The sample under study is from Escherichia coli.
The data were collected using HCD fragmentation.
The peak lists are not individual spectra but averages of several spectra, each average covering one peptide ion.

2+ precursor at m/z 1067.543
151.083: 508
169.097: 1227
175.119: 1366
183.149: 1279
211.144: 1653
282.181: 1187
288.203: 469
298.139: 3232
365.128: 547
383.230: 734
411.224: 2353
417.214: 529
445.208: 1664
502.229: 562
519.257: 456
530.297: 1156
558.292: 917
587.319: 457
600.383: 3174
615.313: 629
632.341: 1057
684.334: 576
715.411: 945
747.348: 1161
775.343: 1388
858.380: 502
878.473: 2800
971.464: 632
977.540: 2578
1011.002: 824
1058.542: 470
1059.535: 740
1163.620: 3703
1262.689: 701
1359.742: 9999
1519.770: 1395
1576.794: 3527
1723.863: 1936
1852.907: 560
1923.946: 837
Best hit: LPAEFGC(cam)PVWVYDAQIIR
ID confidence: very high, 99%
Species: Escherichia coli; Order not shown by the fragments: A14-I16
Peak identities:
151.083: 508 "?"
169.097: 1227 "internal PA"
175.119: 1366 "y1"
183.149: 1279 "a2"
211.144: 1653 "b2"
282.181: 1187 "b3"
288.203: 469 "y2"
298.139: 3232 "internal PAE"
365.128: 547 "internal FGC(cam)"
383.230: 734 "a4"
411.224: 2353 "b4"
417.214: 529 "?"
445.208: 1664 "internal PAEF"
502.229: 562 "internal PAEFG"
519.257: 456 "?"
530.297: 1156 "a5"
558.292: 917 "b5"
587.319: 457 "a6"
600.383: 3174 "y5"
615.313: 629 "b6"
632.341: 1057 "?"
684.334: 576 "?"
715.411: 945 "y6"
747.348: 1161 "a7"
775.343: 1388 "b7"
858.380: 502 "?"
878.473: 2800 "y7"
971.464: 632 "b9"
977.540: 2578 "y8"
1011.002: 824 "y17^2"
1058.542: 470 "precursor-18^2"
1059.535: 740 "?"
1163.620: 3703 "y9"
1262.689: 701 "y10"
1359.742: 9999 "y11"
1519.770: 1395 "y12"
1576.794: 3527 "y13"
1723.863: 1936 "y14"
1852.907: 560 "y15"
1923.946: 837 "y16"